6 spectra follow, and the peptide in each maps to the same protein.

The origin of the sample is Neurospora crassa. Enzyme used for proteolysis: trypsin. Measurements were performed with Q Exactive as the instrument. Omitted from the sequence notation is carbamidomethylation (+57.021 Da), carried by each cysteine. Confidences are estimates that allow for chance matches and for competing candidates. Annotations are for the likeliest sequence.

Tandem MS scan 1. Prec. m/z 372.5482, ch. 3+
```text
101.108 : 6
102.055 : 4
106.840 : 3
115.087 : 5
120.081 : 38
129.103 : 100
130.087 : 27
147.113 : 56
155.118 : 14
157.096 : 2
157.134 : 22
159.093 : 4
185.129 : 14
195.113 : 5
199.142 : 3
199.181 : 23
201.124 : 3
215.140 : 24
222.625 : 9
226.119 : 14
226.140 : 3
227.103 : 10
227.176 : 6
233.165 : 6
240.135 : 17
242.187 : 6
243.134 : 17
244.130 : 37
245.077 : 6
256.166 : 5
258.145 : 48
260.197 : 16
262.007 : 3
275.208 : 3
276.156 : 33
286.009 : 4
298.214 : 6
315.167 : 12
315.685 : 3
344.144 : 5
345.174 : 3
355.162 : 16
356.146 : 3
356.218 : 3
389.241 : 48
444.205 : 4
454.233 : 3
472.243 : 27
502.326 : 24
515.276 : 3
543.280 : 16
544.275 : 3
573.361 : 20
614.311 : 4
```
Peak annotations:
| m/z | ion |
|---|---|
| 101.11 | a1+ |
| 102.06 | imm. E |
| 129.10 | y1-H2O+ |
| 130.09 | y1-NH3+ |
| 147.11 | y1+ |
| 157.13 | internal AL-CO |
| 185.13 | internal AL |
| 199.18 | internal LL-CO |
| 215.14 | internal LE-CO |
| 226.12 | b2-H2O+ |
| 227.10 | b2-NH3+ |
| 227.18 | internal LL |
| 243.13 | internal LE |
| 244.13 | b2+ |
| 245.08 | internal DE |
| 256.17 | internal AAL |
| 258.15 | y2-H2O+ |
| 276.16 | y2+ |
| 298.21 | internal ALL |
| 344.14 | internal DEV |
| 345.17 | a3+ |
| 355.16 | b3-H2O+ |
| 356.15 | b3-NH3+ |
| 356.22 | internal LLE |
| 389.24 | y3+ |
| 454.23 | b4-H2O+ |
| 472.24 | b4+ |
| 502.33 | y4+ |
| 543.28 | b5+ |
| 573.36 | y5+ |
| 614.31 | b6+ |
ID: KDEVAALLEK
Assignment confidence: 0.99

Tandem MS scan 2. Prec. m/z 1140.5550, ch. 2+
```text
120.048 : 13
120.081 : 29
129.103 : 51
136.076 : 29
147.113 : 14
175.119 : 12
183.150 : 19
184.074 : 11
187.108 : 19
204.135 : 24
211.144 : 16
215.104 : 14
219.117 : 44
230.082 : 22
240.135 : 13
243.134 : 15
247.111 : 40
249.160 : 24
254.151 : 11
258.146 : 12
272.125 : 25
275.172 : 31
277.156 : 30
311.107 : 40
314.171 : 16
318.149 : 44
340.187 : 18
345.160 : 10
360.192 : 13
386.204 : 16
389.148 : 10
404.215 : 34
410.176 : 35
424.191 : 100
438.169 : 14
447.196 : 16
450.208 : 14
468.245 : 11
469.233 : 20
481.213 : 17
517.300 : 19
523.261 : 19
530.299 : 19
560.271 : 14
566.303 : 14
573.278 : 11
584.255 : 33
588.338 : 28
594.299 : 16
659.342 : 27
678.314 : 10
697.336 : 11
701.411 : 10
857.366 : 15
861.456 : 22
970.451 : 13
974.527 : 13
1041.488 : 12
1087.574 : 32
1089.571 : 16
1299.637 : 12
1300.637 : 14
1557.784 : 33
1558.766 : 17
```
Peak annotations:
| m/z | ion |
|---|---|
| 129.10 | y1-H2O+ |
| 136.08 | imm. Y |
| 147.11 | y1+ |
| 187.11 | y2-NH3+ |
| 204.14 | y2+ |
| 249.16 | a2+ |
| 258.15 | y3-NH3+ |
| 275.17 | y3+ |
| 277.16 | b2+ |
| 314.17 | internal AIE |
| 318.15 | internal M[+15.9949]VA |
| 340.19 | internal EPL |
| 345.16 | internal CLA |
| 360.19 | b3-CH4SO+ |
| 386.20 | y4-H2O+ |
| 389.15 | internal DLC |
| 404.22 | y4+ |
| 410.18 | internal YM[+15.9949]V |
| 424.19 | b3+ |
| 447.20 | internal M[+15.9949]VAE |
| 469.23 | internal EPLE |
| 481.21 | internal YM[+15.9949]VA |
| 517.30 | y5+ |
| 523.26 | b4+ |
| 530.30 | b5-CH4SO+ |
| 566.30 | a5+ |
| 584.26 | internal PLEED |
| 588.34 | y6+ |
| 594.30 | b5+ |
| 659.34 | b6-CH4SO+ |
| 861.46 | y8+ |
| 1089.57 | y10+ |
| 1557.78 | y14+ |
ID: LYM[+15.9949]VAEPLEEDLCLAIEAGK
Assignment confidence: 0.99

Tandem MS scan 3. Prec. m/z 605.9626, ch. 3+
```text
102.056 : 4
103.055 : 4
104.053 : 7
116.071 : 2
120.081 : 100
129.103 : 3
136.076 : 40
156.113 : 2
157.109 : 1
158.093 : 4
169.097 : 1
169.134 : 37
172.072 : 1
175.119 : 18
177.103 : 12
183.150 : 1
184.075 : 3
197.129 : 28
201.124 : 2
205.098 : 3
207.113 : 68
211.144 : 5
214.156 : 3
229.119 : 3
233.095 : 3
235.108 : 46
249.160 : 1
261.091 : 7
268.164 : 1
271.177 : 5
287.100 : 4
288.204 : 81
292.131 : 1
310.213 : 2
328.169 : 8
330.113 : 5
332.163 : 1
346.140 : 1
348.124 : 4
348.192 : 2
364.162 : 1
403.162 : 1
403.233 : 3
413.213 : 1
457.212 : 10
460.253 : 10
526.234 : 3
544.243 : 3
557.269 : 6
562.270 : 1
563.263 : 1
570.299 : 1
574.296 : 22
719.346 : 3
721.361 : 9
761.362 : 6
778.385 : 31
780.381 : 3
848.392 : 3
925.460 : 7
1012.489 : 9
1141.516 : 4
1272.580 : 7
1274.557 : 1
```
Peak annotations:
| m/z | ion |
|---|---|
| 102.06 | imm. E |
| 104.05 | imm. M |
| 120.08 | imm. F |
| 136.08 | imm. Y |
| 157.11 | y1-H2O+ |
| 158.09 | y1-NH3+ |
| 169.13 | internal PV-CO |
| 172.07 | internal NG |
| 175.12 | y1+ |
| 177.10 | internal FG-CO |
| 183.15 | internal LP-CO |
| 197.13 | internal PV |
| 201.12 | internal DL-CO |
| 205.10 | internal FG |
| 207.11 | a2+ |
| 211.14 | internal LP |
| 229.12 | internal DL |
| 233.10 | internal ME-CO |
| 235.11 | b2+ |
| 261.09 | internal ME |
| 271.18 | y2-NH3+ |
| 287.10 | internal NGD |
| 288.20 | y2+ |
| 292.13 | internal SFG |
| 310.21 | internal LPV |
| 328.17 | internal PVM |
| 330.11 | internal MES-H2O |
| 348.12 | internal MES |
| 348.19 | b3+ |
| 403.23 | y3+ |
| 457.21 | internal PVME |
| 460.25 | y4+ |
| 544.24 | internal PVMES |
| 557.27 | y5-NH3+ |
| 562.27 | y10-H2O++ |
| 574.30 | y5+ |
| 721.36 | y6+ |
| 761.36 | y7-NH3+ |
| 778.39 | y7+ |
| 925.46 | y8+ |
| 1012.49 | y9+ |
| 1141.52 | y10+ |
| 1272.58 | y11+ |
ID: AYLPVMESFGFNGDLR
Assignment confidence: 0.99

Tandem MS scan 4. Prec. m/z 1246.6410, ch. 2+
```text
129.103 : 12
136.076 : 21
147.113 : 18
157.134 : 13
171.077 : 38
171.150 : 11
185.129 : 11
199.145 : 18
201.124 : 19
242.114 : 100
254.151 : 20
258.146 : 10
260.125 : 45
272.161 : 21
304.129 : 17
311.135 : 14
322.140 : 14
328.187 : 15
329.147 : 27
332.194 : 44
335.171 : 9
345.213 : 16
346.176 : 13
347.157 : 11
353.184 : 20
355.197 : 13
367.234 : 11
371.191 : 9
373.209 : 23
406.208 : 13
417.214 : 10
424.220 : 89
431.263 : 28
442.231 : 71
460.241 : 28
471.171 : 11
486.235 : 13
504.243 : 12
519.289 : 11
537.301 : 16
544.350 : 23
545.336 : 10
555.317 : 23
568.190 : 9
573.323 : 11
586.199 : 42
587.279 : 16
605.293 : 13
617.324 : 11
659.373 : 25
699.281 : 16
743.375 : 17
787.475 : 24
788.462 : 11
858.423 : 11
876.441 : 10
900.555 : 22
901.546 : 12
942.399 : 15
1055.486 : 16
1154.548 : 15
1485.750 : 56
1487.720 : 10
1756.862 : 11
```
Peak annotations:
| m/z | ion |
|---|---|
| 129.10 | y1-H2O+ |
| 136.08 | imm. Y |
| 147.11 | y1+ |
| 157.13 | internal AI-CO |
| 171.08 | b2-H2O+ |
| 185.13 | internal AI |
| 201.12 | internal IS |
| 242.11 | b3-H2O+ |
| 254.15 | internal AIS-H2O |
| 258.15 | y2-NH3+ |
| 260.13 | b3+ |
| 272.16 | internal AIS |
| 304.13 | internal YGT-H2O |
| 322.14 | internal YGT |
| 328.19 | internal DIV |
| 332.19 | y3+ |
| 345.21 | a4+ |
| 355.20 | b4-H2O+ |
| 373.21 | b4+ |
| 431.26 | y4+ |
| 442.23 | b5-H2O+ |
| 460.24 | b5+ |
| 471.17 | internal PDEE |
| 544.35 | y5+ |
| 555.32 | b6-H2O+ |
| 573.32 | b6+ |
| 586.20 | internal PDEED |
| 659.37 | y6+ |
| 699.28 | internal PDEEDI |
| 743.38 | y13++ |
| 787.48 | y7+ |
| 876.44 | b9-H2O+ |
| 900.56 | y8+ |
| 1485.75 | y13+ |
ID: STAISLYGTLPDEEDIKDIVGQK
Assignment confidence: 0.99

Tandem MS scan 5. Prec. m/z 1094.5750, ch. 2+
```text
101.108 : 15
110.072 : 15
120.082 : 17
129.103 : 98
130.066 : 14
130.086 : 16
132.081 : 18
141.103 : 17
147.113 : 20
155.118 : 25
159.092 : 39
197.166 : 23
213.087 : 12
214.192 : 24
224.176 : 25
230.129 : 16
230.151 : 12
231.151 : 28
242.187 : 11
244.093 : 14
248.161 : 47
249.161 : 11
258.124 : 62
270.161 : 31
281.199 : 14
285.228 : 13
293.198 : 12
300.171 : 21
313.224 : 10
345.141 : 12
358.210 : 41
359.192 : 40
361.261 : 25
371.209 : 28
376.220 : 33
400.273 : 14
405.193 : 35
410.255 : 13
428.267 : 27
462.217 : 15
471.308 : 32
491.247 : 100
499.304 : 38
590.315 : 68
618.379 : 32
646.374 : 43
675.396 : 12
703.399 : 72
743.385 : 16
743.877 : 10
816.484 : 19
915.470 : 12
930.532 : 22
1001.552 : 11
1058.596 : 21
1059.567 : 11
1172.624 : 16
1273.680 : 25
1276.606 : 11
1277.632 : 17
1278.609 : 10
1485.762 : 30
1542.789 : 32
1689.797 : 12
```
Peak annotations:
| m/z | ion |
|---|---|
| 101.11 | a1+ |
| 120.08 | imm. F |
| 129.10 | y1-H2O+ |
| 130.09 | y1-NH3+ |
| 147.11 | y1+ |
| 159.09 | imm. W |
| 213.09 | internal PD |
| 214.19 | a2+ |
| 224.18 | b2-H2O+ |
| 230.13 | internal WA-CO |
| 230.15 | y2-H2O+ |
| 242.19 | b2+ |
| 244.09 | internal DQ |
| 248.16 | y2+ |
| 258.12 | internal WA |
| 300.17 | internal IW |
| 345.14 | internal DQT |
| 358.21 | y3-H2O+ |
| 359.19 | y3-NH3+ |
| 371.21 | internal IWA |
| 376.22 | y3+ |
| 400.27 | a3+ |
| 405.19 | internal WAF |
| 410.26 | b3-H2O+ |
| 428.27 | b3+ |
| 462.22 | internal WAFG |
| 471.31 | a4+ |
| 491.25 | y4+ |
| 499.30 | b4+ |
| 590.32 | y5+ |
| 618.38 | a5+ |
| 646.37 | b5+ |
| 675.40 | a6+ |
| 703.40 | b6+ |
| 743.39 | b14++ |
| 816.48 | y7+ |
| 915.47 | b8+ |
| 930.53 | y8+ |
| 1058.60 | y10+ |
| 1172.62 | y11+ |
| 1273.68 | y12+ |
| 1485.76 | b14+ |
| 1542.79 | y15+ |
ID: KIWAFGPDTNGANLLVDQTK
Assignment confidence: 0.99

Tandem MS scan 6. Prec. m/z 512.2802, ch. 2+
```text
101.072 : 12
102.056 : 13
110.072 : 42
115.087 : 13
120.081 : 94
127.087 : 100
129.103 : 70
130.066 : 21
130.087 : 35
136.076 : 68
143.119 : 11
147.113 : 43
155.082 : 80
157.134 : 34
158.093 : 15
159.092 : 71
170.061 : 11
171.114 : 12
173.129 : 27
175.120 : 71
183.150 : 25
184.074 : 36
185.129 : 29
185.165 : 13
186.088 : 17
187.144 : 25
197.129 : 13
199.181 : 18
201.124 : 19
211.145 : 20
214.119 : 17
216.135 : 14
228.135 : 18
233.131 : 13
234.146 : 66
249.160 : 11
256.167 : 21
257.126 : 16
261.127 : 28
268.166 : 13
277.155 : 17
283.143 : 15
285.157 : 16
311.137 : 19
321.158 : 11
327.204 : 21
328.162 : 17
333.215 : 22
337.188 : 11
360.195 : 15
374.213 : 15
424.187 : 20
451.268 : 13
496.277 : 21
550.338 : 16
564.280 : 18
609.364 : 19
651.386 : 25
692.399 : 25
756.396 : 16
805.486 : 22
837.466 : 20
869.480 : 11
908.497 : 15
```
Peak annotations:
| m/z | ion |
|---|---|
| 127.09 | a2+ |
| 129.10 | y1-H2O+ |
| 130.09 | y1-NH3+ |
| 136.08 | imm. Y |
| 147.11 | y1+ |
| 155.08 | b2+ |
| 216.14 | y2-H2O+ |
| 234.15 | y2+ |
| 268.17 | b3+ |
| 333.22 | y3+ |
| 374.21 | internal LM[+15.9949]L |
| 496.28 | y4+ |
| 609.36 | y5+ |
| 692.40 | y6-CH4SO+ |
| 756.40 | y6+ |
| 805.49 | y7-CH4SO+ |
| 869.48 | y7+ |
ID: GPLM[+15.9949]LYVSK
Assignment confidence: 0.99

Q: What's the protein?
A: Elongation factor 2 (cot-3, Q96X45).

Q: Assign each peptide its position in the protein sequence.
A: STAISLYGTLPDEEDIKDIVGQK (72-94), KDEVAALLEK (294-303), GPLMLYVSK (377-385), LYMVAEPLEEDLCLAIEAGK (587-606), KIWAFGPDTNGANLLVDQTK (633-652), AYLPVMESFGFNGDLR (771-786).

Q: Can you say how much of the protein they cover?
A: Sequence coverage is 12% (98 of 844 residues).